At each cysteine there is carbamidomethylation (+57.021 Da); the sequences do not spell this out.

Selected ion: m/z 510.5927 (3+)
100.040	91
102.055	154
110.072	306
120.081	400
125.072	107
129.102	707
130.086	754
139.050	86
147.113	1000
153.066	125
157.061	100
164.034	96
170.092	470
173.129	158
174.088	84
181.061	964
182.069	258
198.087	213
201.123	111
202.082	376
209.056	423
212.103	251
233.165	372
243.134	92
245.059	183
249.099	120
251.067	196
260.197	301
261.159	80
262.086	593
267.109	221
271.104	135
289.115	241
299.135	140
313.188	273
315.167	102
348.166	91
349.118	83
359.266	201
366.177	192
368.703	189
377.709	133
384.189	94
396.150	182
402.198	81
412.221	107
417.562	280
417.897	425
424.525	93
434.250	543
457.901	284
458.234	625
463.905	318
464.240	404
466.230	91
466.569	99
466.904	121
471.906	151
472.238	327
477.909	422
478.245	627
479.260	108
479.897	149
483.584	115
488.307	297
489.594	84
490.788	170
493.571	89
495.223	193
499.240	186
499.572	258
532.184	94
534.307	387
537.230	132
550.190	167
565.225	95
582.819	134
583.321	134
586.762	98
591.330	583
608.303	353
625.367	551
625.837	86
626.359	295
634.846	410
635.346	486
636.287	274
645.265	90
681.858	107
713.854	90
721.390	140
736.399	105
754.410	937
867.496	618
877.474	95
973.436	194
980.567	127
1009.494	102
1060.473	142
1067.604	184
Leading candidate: NM[+15.9949]SNSLIEHEVIK 0.99
Modifications: oxidation on M2; Formula: C64H108N18O23S; Theoretical neutral mass: 1528.7555 Da; Share of listed intensity explained: 49%; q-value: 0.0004; Protein: Large ribosomal subunit protein bL17 (rplQ, Q2SU54); Protein's organism: Burkholderia thailandensis; Measured neutral mass: 1528.756 Da; Order taken from the database: N1-M2
Matched peaks:
- y1, 147.11
- y6, 754.41
- y1-NH3, 130.09
- y1-H2O, 129.10
- y7, 867.50
- b2, 262.09
- y10++, 591.33
- y5, 625.37
- y7++, 434.25
- y11++ M+1, 635.35
- y11++, 634.85
- y9++, 534.31
- imm H, 110.07
- y2, 260.20
- y4, 488.31
- y5++, 313.19
- internal SNS, 289.12
- b2-CH4SO, 198.09
- y3, 359.27
- internal EHEV, 495.22
- internal HEV, 366.18
- y6-H2O++, 368.70
- y9, 1067.60
- b2-NH3, 245.06
- internal EHE, 396.15
- y8++, 490.79
- b5, 550.19
- imm E, 102.06
- internal SNS-H2O, 271.10
- y10-NH3++ M+1, 583.32
- y10-NH3++, 582.82
- y6++, 377.71
- internal HEVI, 479.26
- y6-H2O, 736.40
- internal NSL, 315.17
- b5-H2O, 532.18
- internal HEV-H2O, 348.17
- b6-H2O, 645.27
- y11-H2O++, 625.84
- b3, 349.12
- internal SNSL, 402.20

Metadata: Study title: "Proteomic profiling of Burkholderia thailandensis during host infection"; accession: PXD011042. Species in the dataset: Homo sapiens and Burkholderia thailandensis. The study applies BONCAT labelling (azidonorleucine incorporated through an engineered methionyl-tRNA synthetase, then biotin click chemistry and streptavidin enrichment) to Burkholderia thailandensis. It profiles the bacterial proteome during infection of A549 human lung epithelial cells and compares it with bacterial monoculture in LB. Input lysates and enriched eluates were analysed, with three biological replicates per condition for the quantitative comparison. Sample details: extract: total lysate (input); fraction: gel band 10. Enzyme used for proteolysis: trypsin. Note that the instrument was Q Exactive.